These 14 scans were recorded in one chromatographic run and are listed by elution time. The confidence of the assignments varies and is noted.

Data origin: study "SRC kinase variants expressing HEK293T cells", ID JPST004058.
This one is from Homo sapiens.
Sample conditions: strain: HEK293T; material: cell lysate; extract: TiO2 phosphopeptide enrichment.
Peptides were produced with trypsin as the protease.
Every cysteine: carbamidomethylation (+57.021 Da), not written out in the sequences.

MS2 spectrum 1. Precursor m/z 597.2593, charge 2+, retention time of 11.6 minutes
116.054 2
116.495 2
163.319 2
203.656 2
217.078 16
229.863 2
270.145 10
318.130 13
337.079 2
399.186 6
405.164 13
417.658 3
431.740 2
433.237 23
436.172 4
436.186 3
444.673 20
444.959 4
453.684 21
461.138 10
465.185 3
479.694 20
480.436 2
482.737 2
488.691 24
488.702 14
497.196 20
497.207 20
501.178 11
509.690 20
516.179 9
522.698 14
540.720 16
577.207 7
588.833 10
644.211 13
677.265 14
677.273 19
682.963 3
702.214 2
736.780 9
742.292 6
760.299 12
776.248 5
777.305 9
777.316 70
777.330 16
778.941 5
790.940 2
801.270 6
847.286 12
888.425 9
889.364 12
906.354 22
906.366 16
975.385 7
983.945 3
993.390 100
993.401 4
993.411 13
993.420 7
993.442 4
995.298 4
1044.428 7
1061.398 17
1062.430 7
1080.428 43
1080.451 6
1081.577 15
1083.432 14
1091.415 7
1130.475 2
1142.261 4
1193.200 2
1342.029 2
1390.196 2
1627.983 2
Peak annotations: 433.237 -> y4, 777.316 -> y6, 906.366 -> y7, 453.684 -> y7++, 993.390 -> y8, 497.196 -> y8++, 1080.428 -> y9, 540.720 -> y9++, 760.299 -> y6-NH3, 444.673 -> y7-H2O++, 975.385 -> y8-H2O, 488.691 -> y8-NH3++, 1062.430 -> y9-H2O, 270.145 -> b3-H2O, 399.186 -> b4-H2O, 318.130 -> internal-SET, 405.164 -> internal-SSET
First choice: LSSETY(+79.97)SQAK
ID confidence: fairly high, 95%

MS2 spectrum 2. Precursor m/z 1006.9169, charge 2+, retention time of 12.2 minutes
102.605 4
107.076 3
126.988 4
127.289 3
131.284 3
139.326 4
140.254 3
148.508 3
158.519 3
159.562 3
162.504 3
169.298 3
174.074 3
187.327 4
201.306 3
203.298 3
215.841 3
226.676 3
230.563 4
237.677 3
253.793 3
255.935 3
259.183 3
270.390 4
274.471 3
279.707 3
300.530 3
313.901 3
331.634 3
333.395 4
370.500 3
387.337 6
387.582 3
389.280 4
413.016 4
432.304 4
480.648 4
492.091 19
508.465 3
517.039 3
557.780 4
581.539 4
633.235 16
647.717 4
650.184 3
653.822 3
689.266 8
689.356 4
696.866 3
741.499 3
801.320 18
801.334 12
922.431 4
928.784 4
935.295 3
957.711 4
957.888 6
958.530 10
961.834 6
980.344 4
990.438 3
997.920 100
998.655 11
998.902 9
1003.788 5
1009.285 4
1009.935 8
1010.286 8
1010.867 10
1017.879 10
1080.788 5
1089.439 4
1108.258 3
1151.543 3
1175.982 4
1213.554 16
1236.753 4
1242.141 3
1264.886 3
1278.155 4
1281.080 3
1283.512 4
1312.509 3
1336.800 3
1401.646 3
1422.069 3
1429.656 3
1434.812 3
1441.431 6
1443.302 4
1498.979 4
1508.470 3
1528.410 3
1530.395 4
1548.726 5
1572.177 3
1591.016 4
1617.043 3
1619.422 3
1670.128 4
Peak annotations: 633.235 -> y4, 801.334 -> y6, 689.266 -> b5, 997.920 -> prec-H2O++
First choice: ERECNPPNSQPASY(+79.97)QR
ID confidence: low, 55%
Close rivals: ERECNPPNSQPAS(+79.97)YQR [very low, 5%]

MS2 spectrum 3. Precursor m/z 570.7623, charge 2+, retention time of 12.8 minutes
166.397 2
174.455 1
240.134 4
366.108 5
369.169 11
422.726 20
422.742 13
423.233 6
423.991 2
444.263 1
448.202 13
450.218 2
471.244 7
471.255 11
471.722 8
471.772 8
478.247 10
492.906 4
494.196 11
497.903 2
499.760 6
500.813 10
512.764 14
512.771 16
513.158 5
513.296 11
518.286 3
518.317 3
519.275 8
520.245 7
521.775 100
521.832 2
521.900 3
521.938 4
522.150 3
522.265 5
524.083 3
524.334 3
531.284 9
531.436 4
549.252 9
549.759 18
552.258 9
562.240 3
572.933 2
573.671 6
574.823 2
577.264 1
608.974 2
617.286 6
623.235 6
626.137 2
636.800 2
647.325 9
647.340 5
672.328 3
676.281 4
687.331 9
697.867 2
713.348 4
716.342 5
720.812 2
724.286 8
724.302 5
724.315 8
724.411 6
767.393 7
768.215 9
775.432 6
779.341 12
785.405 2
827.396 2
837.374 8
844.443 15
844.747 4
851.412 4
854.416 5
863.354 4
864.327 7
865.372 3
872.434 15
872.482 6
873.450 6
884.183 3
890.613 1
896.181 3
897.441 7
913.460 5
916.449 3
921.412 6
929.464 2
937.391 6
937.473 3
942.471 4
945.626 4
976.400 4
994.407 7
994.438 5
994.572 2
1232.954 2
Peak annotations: 518.286 -> y4, 647.325 -> y5, 775.432 -> y6, 520.245 -> y8++, 366.108 -> b3, 494.196 -> b4, 623.235 -> b5, 865.372 -> b7, 994.407 -> b8, 844.443 -> y7-H3PO4, 422.726 -> y7-H3PO4++, 471.255 -> y8-H3PO4++, 767.393 -> b7-H3PO4, 976.400 -> b8-H2O, 837.374 -> a7, 521.775 -> prec-H3PO4++, 562.240 -> prec-NH3++
First choice: TPS(+79.97)KEEIEK
ID confidence: high, 98%

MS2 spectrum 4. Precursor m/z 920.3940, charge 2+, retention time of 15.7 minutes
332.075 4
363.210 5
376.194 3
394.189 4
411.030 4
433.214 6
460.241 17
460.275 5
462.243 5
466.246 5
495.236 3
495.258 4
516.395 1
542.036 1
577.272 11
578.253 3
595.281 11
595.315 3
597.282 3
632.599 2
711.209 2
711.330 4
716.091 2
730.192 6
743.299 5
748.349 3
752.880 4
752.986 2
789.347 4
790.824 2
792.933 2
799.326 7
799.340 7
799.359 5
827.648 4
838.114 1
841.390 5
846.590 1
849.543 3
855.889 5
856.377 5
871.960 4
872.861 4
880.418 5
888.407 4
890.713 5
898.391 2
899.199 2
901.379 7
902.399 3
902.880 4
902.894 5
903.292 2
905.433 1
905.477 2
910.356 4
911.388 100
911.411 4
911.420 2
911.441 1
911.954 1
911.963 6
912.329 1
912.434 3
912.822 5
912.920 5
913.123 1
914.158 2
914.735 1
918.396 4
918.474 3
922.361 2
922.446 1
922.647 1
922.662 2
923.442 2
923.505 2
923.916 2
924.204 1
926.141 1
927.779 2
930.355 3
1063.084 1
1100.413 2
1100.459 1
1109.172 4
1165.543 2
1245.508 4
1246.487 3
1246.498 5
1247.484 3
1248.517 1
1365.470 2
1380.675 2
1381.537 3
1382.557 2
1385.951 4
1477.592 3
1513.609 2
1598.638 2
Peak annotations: 460.241 -> y4, 905.433 -> y9, 1245.508 -> y11, 799.326 -> y14++, 855.889 -> y15++, 595.281 -> b5, 1477.592 -> b13, 888.407 -> y9-NH3, 790.824 -> y14-NH3++, 577.272 -> b5-H2O, 578.253 -> b5-NH3, 911.388 -> prec-H2O++
First choice: ELHNTPY(+79.97)GTASEPSEK
ID confidence: medium, 75%
Close rivals: ELHNTPYGTAS(+79.97)EPSEK [very low, 5%]

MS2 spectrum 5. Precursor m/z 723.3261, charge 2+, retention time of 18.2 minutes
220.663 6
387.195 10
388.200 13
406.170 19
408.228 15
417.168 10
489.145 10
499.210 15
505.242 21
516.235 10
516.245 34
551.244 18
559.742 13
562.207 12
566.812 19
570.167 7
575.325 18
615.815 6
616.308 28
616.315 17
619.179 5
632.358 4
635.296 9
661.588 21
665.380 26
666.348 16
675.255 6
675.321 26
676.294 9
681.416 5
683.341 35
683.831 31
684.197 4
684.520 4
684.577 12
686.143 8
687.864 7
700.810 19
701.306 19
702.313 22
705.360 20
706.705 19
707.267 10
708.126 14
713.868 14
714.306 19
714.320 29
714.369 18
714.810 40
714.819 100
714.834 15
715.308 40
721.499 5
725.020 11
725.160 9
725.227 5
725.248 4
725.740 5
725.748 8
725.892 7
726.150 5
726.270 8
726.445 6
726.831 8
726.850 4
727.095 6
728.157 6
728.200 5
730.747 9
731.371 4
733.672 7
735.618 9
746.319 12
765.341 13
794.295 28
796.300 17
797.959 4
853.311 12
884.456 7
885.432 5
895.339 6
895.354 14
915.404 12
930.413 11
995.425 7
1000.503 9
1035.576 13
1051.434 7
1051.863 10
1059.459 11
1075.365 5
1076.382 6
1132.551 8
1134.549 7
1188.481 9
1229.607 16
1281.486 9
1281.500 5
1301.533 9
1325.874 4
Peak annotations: 562.207 -> y4, 930.413 -> y8, 1059.459 -> y9, 387.195 -> b3, 516.245 -> b4, 884.456 -> b8, 499.210 -> b4-NH3, 714.320 -> prec-H2O++, 714.810 -> prec-NH3++, 715.308 -> prec-NH3++ isotope
First choice: RTEEGPTLSY(+79.97)GR
ID confidence: medium, 80%
Close rivals: RTEEGPTLS(+79.97)YGR [very low, 10%]

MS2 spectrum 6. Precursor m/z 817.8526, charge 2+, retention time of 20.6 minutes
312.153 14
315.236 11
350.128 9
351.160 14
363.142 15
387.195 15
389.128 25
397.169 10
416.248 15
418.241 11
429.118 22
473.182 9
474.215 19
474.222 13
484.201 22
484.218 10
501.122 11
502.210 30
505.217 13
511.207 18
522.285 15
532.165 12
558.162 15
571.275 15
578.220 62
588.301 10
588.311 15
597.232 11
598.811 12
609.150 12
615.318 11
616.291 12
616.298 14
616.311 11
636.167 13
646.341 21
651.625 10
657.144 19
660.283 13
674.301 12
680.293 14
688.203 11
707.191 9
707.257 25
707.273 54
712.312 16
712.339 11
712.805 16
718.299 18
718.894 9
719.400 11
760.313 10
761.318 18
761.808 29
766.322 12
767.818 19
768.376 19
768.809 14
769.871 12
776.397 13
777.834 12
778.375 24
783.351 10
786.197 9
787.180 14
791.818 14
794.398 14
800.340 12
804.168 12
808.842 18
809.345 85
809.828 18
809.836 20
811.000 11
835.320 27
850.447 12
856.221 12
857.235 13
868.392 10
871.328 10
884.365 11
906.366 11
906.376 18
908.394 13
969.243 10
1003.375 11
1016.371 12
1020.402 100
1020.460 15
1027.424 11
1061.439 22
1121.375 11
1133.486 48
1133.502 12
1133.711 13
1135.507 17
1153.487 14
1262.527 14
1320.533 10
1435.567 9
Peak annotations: 578.220 -> y4, 707.257 -> y5, 835.320 -> y6, 906.366 -> y7, 1020.402 -> y8, 1133.486 -> y9, 1262.527 -> y10, 660.283 -> y11++, 761.318 -> y13++, 502.210 -> b5, 473.182 -> y3-H2O, 1003.375 -> y8-NH3, 484.201 -> b5-H2O, 712.312 -> b7-NH3, 783.351 -> b8-NH3, 474.222 -> a5, 808.842 -> prec-H2O++, 809.345 -> prec-NH3++, 389.128 -> internal-SDGE
First choice: LSDGEINAQESTY(+79.97)K
ID confidence: high, 99%

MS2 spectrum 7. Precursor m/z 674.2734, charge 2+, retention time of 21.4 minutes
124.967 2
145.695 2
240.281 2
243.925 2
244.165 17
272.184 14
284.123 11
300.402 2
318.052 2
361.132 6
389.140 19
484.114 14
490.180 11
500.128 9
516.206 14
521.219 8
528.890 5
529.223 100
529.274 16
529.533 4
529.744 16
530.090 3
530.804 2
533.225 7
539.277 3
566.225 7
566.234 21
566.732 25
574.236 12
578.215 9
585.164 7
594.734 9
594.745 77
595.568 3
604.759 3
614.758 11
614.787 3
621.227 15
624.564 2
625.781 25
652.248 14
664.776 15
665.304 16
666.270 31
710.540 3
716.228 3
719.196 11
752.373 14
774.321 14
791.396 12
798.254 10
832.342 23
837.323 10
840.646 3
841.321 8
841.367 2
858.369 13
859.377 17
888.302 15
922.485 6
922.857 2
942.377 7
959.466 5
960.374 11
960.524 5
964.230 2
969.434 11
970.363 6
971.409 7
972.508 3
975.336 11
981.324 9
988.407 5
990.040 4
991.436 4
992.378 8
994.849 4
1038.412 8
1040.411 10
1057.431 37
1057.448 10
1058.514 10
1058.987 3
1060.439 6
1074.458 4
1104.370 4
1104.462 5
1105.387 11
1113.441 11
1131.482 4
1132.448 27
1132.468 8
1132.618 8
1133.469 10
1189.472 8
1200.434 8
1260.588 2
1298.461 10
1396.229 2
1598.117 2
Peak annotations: 244.165 -> y2, 858.369 -> y6, 1074.458 -> y8, 1131.482 -> y9, 566.234 -> y9++, 361.132 -> b4, 490.180 -> b5, 1104.370 -> b9, 841.321 -> y6-NH3, 970.363 -> y7-NH3, 1057.431 -> y8-NH3, 1113.441 -> y9-H2O, 566.732 -> y9++ isotope
First choice: SEGSEY(+79.97)EEIPK
ID confidence: very low, 30%
Close rivals: SEGSEY(+79.97)EELPK [very low, 30%]

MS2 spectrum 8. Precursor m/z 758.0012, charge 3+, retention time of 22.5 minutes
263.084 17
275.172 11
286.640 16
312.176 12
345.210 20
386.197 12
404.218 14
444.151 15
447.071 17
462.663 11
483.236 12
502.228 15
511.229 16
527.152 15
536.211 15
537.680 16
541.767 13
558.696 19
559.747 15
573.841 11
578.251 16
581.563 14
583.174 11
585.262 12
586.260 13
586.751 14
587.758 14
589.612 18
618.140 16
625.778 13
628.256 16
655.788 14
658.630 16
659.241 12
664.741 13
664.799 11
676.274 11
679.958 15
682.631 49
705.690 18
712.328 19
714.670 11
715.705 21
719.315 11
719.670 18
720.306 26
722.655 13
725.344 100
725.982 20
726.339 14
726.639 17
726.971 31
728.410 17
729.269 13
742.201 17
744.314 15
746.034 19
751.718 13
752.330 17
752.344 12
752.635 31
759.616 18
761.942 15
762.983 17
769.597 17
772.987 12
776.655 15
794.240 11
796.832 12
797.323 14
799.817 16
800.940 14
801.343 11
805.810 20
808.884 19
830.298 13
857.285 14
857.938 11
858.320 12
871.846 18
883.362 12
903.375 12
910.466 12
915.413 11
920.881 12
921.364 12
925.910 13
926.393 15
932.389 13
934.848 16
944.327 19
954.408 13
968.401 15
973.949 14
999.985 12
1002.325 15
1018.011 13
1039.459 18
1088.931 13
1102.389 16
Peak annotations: 345.210 -> y3, 796.832 -> y13++, 559.747 -> b10++, 799.817 -> b14++, 920.881 -> b16++, 659.241 -> y11-H2O++, 915.413 -> b17-H3PO4++, 725.344 -> prec-H3PO4+++, 752.330 -> prec-NH3+++
First choice: VEHGSGLTRT(+79.97)PSS(+79.97)EEISPTK
ID confidence: very low, 15%
Close rivals: VEHGSGLTRT(+79.97)PS(+79.97)SEEISPTK [very low, 15%]; VEHGSGLTRTPS(+79.97)S(+79.97)EEISPTK [very low, 10%]; VEHGSGLTRTPSS(+79.97)EEIS(+79.97)PTK [very low, 10%]

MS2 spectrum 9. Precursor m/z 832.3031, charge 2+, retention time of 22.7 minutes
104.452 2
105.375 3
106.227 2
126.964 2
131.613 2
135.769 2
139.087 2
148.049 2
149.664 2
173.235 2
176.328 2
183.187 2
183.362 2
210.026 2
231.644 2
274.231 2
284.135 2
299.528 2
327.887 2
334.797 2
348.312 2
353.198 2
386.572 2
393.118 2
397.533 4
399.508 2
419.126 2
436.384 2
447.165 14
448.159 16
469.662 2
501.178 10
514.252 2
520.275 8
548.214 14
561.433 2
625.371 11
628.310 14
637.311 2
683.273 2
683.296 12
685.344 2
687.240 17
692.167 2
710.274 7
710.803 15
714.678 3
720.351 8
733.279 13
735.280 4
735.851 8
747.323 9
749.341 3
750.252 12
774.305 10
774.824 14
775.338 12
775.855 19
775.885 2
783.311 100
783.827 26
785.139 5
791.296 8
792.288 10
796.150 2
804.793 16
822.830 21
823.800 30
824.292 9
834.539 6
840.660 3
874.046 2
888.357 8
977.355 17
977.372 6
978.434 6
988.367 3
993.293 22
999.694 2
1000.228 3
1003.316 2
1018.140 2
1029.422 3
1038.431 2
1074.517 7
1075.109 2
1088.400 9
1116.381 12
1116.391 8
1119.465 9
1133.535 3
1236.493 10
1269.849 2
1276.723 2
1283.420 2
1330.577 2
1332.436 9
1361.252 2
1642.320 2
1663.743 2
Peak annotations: 447.165 -> y3, 548.214 -> y4, 791.296 -> y7, 977.355 -> y9, 501.178 -> b4, 687.240 -> b6, 1116.391 -> b11, 1088.400 -> y10-H2O, 750.252 -> y14-NH3++, 775.338 -> b8-H3PO4, 1119.465 -> b12-H3PO4, 783.311 -> prec-H3PO4++, 823.800 -> prec-NH3++
First choice: FSVS(+79.97)GEGEGDATY(+79.97)GK
ID confidence: medium, 65%
Close rivals: FS(+79.97)VSGEGEGDATY(+79.97)GK [very low, 25%]

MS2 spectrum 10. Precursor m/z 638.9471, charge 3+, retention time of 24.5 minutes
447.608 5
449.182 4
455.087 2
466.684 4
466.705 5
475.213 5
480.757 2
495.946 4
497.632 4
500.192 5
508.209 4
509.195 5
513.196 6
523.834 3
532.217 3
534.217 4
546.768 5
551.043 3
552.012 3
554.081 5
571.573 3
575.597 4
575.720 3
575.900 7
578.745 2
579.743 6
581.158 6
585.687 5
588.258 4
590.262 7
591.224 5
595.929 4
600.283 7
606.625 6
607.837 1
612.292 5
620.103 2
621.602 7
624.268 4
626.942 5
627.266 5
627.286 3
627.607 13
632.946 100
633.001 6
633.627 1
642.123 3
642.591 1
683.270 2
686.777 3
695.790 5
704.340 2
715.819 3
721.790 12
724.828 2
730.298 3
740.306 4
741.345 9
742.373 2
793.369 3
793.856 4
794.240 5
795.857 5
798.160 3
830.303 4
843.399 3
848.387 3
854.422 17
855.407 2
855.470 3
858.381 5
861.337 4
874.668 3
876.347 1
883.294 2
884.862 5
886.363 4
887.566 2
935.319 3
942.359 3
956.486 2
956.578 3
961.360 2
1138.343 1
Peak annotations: 612.292 -> y5, 741.345 -> y6, 854.422 -> y7, 546.768 -> y9++, 724.828 -> y11++, 793.369 -> y12++, 595.929 -> y14+++, 695.790 -> b11++, 884.862 -> b14++, 715.819 -> y11-H2O++, 449.182 -> b4-H2O, 942.359 -> b7-H2O, 578.745 -> b9-H2O++, 686.777 -> b11-H2O++, 730.298 -> b12-H2O++, 876.347 -> b14-NH3++, 632.946 -> prec-H2O+++
First choice: EAEHLY(+79.97)HTLESSYQK
ID confidence: high, 99%

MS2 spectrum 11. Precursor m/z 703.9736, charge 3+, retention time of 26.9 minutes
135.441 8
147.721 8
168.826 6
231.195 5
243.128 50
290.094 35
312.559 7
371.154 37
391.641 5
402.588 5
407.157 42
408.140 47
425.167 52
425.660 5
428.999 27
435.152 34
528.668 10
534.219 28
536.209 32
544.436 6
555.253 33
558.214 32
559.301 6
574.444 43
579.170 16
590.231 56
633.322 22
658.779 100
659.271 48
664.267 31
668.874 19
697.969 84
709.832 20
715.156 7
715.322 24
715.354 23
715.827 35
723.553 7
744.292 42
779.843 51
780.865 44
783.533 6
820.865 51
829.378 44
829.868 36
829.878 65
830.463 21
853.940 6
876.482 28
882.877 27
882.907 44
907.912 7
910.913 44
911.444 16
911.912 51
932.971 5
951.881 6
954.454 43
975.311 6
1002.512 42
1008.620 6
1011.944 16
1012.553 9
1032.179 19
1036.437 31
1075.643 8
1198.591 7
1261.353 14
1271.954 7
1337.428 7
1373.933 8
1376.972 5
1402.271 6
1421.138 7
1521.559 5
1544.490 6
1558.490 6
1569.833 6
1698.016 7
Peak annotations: 658.779 -> y9++, 715.322 -> y10++, 779.843 -> y11++, 829.378 -> y12++, 910.913 -> y13++, 1011.944 -> y15++, 290.094 -> b3, 820.865 -> y12-NH3++, 435.152 -> b4-H2O, 534.219 -> b5-H2O, 697.969 -> prec-H2O+++, 715.827 -> y10++ isotope, 829.878 -> y12++ isotope
First choice: SDSYVELSQY(+79.97)RDQHFR
ID confidence: fairly high, 90%

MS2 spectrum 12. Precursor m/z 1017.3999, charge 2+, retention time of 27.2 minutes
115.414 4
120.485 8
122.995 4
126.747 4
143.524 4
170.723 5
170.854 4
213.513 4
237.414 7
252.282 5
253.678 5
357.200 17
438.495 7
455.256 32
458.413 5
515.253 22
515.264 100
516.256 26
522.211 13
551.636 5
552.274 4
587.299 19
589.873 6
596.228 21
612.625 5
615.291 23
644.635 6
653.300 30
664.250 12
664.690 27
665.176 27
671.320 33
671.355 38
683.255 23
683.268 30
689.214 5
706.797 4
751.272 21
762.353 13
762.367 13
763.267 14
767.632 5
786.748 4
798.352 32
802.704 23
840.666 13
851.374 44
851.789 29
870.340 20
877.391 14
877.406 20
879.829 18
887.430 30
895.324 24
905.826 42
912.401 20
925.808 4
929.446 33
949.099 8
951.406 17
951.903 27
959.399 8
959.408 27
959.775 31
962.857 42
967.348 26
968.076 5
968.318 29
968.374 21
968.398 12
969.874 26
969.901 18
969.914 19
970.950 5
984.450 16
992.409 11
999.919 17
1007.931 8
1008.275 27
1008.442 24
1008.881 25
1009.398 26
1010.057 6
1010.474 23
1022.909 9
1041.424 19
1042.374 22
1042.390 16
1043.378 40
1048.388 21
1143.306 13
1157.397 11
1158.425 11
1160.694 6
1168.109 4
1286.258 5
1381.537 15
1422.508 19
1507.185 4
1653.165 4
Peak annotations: 515.253 -> y4, 870.340 -> y7, 1042.390 -> y9, 1157.397 -> y10, 455.256 -> b4, 615.291 -> b5, 762.367 -> b6, 877.391 -> b7, 992.409 -> b8, 664.250 -> y5-H2O, 671.320 -> y6-H3PO4, 751.272 -> y6-H2O, 895.324 -> y15-NH3++, 587.299 -> a5, 968.398 -> prec-H3PO4++, 1008.881 -> prec-NH3++
First choice: LNQVCFDDDGTSS(+79.97)PQDR
ID confidence: fairly high, 85%
Close rivals: LNQVCFDDDGTS(+79.97)SPQDR [very low, 10%]

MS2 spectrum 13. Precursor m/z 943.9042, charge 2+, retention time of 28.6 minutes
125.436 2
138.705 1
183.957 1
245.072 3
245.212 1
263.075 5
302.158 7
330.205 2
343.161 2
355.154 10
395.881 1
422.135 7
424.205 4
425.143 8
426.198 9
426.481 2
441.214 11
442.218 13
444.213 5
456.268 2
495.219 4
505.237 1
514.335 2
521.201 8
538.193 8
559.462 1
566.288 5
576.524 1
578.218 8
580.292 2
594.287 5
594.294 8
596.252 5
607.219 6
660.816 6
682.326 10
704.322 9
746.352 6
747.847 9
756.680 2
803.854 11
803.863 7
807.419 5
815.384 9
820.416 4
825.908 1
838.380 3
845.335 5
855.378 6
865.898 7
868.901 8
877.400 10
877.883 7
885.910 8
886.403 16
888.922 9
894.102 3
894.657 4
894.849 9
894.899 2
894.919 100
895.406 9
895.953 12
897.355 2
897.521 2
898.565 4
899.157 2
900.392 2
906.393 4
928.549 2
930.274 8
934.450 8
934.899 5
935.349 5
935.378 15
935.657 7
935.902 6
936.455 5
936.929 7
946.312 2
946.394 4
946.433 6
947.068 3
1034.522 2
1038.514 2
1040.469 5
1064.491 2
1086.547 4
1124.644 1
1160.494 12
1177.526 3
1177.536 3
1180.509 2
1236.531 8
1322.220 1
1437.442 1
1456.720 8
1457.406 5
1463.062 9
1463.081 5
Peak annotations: 441.214 -> y3, 820.416 -> y6, 934.450 -> y7, 1177.526 -> y9, 682.326 -> y11++, 746.352 -> y13++, 803.863 -> y14++, 1160.494 -> y9-NH3, 263.075 -> b2-H2O, 355.154 -> b4-H3PO4, 426.198 -> b5-H3PO4, 855.378 -> b9-H3PO4, 935.349 -> b9-H2O, 894.919 -> prec-H3PO4++, 934.899 -> prec-H2O++, 935.378 -> prec-NH3++, 343.161 -> internal-VNE
First choice: S(+79.97)LDGASVNENHEIYMK
ID confidence: high, 99%

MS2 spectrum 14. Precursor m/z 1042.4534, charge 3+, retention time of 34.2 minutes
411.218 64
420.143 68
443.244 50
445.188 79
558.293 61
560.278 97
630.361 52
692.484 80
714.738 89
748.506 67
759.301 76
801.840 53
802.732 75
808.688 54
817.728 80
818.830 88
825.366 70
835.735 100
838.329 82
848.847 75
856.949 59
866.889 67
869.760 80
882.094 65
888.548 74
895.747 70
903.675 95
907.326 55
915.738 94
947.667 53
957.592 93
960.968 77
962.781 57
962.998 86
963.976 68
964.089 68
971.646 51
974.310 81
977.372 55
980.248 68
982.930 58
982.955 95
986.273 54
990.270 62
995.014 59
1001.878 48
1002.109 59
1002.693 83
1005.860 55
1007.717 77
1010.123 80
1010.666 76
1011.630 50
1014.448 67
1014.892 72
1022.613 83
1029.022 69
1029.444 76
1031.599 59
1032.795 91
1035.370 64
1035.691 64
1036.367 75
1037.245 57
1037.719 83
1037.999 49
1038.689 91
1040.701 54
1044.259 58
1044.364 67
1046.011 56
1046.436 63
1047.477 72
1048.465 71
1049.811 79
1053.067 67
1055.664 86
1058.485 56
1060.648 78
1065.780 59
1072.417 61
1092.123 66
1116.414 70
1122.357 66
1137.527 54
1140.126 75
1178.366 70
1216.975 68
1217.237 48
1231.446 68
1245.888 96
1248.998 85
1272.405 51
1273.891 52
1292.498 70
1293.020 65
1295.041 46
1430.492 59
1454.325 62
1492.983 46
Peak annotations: 1248.998 -> y22++, 1292.498 -> y23++, 443.244 -> b4, 1272.405 -> y9-H2O
First choice: TLEVVSPSQSVTGSAGHTPYY(+79.97)QS(+79.97)PTDEK
ID confidence: very low, 20%
Close rivals: TLEVVSPSQSVTGSAGHTPY(+79.97)YQS(+79.97)PTDEK [very low, 10%]; TLEVVSPSQSVTGSAGHT(+79.97)PYYQS(+79.97)PTDEK [very low, 5%]